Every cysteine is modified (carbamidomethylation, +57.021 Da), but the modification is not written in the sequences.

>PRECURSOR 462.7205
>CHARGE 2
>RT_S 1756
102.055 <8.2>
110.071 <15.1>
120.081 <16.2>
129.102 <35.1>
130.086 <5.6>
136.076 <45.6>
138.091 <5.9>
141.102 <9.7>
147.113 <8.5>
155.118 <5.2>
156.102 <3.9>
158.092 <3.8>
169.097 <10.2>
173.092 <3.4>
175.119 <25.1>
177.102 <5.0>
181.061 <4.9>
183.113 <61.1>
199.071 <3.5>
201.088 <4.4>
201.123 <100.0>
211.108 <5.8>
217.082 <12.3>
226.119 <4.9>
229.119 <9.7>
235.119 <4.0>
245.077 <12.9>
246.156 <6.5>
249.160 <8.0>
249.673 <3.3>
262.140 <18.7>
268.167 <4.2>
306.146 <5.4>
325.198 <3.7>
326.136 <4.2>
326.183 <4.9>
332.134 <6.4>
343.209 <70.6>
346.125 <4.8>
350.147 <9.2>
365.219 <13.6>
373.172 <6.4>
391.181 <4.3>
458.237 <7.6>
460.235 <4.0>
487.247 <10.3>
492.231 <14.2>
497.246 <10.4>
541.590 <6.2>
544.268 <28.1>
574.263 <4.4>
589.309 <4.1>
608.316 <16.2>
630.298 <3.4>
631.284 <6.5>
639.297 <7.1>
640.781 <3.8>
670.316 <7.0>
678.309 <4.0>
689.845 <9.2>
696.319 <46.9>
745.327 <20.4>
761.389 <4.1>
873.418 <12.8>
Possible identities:
#1 DLGFTEDK, near certain
Error: +3.0 ppm
Cleavages seen: 6 of 7
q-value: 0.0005
Protein's organism: Mus musculus
Measured neutral mass: 923.426 Da
Order not shown by the fragments: D1-L2
Fragment assignments:
102.055	Imm-E
120.081	Imm-F
129.102	y1-H2O
130.086	y1-NH3
147.113	y1
201.123	a2
211.108	b2-H2O
229.119	b2
262.140	y2
306.146	int. GFT
346.125	int. TED
373.172	y3-H2O
391.181	y3
492.231	y4
639.297	y5
678.309	y6-H2O
696.319	y6

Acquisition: Sample origin: Mus musculus. Sample details: strain: C57; material: sensorimotor cortex homogenate; treatment: alpha-synuclein preformed fibrils; time: 3 months post-injection; extract: phosphopeptide enrichment (PolyMAC). The enzyme used for digestion was trypsin. The fragmentation method was HCD, and the measurements were made on Orbitrap Fusion Lumos.